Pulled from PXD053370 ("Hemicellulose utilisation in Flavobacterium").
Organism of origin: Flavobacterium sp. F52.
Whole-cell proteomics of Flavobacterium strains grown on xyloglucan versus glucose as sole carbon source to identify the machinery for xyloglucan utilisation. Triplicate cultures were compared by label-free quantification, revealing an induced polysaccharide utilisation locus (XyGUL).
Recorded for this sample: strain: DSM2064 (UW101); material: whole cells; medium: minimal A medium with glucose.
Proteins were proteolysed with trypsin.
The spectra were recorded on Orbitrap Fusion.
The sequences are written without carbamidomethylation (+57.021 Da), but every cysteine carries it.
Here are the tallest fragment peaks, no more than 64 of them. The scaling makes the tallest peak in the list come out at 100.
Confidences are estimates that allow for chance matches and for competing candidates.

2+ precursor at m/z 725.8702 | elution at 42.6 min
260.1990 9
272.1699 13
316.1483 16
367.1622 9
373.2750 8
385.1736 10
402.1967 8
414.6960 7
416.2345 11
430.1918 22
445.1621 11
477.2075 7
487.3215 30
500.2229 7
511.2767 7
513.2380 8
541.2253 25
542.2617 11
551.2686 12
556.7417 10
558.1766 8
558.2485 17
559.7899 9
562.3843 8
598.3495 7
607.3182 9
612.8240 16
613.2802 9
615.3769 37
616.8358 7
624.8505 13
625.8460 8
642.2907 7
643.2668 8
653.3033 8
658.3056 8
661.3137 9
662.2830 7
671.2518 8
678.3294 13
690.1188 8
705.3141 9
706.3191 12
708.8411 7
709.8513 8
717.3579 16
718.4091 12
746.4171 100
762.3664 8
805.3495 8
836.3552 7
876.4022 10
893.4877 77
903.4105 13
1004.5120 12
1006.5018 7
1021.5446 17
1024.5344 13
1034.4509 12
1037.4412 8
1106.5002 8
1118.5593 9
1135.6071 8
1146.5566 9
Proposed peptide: SDLNQFMQNLIK (very high)
Modified residues: none; Chemical formula: C63H103N17O20S; Share of listed intensity explained: 52%; Backbone bonds with an ion: 8 of 11; Precursor neutral mass: 1449.726 Da
What each peak is: y2 at 260.1990, b3 at 316.1483, y3 at 373.2750, a4 at 402.1967, b4 at 430.1918, y4 at 487.3215, y8^2 at 511.2767, b5-17 at 541.2253, b5 at 558.2485, y9-17^2 at 559.7899, y5-17 at 598.3495, y5 at 615.3769, b6 at 705.3141, prec-17^2 at 717.3579, y6 at 746.4171, b7 at 836.3552, y7 at 893.4877, y8-17 at 1004.5120, y8 at 1021.5446, y9-17 at 1118.5593